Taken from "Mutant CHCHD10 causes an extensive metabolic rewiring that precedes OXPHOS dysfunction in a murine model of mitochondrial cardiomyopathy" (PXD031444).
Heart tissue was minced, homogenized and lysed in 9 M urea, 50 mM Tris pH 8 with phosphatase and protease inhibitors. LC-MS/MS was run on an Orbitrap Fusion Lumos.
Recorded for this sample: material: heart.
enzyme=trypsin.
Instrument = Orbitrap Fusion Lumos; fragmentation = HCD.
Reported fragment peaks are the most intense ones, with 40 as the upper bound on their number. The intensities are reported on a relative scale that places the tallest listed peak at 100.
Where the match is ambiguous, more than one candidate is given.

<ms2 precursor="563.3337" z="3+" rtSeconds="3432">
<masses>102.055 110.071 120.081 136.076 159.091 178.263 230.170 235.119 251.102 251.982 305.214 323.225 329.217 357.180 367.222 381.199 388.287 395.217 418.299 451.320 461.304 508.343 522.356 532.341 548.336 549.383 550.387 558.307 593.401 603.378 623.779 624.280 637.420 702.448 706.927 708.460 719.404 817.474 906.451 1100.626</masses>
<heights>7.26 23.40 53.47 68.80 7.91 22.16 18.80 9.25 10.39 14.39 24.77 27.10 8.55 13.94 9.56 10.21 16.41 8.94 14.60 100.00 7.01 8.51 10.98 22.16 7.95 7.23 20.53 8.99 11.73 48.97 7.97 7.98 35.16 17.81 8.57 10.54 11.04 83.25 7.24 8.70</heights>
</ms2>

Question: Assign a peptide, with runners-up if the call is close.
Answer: [TMTpro]-INAVDYASVK[TMTpro], probability 99%

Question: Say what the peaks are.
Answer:
136.076 imm Y
305.214 cleaved tag
418.299 b1
451.320 y1
532.341 b2
550.387 y2
603.378 b3
637.420 y3
702.448 b4
708.460 y4
817.474 b5

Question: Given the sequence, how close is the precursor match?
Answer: The error is -0.5 ppm, given a calculated m/z of 563.3340.

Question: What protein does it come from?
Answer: Putative protein-lysine deacylase ABHD14B (Abhd14b, Q8VCR7), residues 142 to 151.

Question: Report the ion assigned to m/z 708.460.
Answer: The signal at m/z 708.460 is annotated y4: the last 4 residues (ASVK), charge 1+.